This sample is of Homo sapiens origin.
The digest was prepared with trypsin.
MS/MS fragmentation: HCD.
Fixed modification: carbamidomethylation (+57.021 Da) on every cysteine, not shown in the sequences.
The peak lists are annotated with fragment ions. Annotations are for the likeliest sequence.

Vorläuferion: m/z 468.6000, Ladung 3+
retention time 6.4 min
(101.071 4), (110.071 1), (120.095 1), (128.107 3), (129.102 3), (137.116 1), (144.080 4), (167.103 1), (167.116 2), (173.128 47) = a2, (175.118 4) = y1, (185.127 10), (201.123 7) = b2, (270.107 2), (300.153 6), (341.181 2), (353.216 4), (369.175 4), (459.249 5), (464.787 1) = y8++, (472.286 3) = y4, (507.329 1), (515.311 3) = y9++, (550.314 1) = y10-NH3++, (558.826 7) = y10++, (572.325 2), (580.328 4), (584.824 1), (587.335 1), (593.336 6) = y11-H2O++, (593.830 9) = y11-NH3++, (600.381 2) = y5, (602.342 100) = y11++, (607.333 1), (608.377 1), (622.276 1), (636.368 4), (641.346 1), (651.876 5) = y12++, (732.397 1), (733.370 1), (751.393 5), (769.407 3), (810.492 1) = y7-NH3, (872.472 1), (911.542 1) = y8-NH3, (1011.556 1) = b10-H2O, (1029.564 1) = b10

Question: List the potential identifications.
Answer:
* TVSSTTARKPVTR - 0.90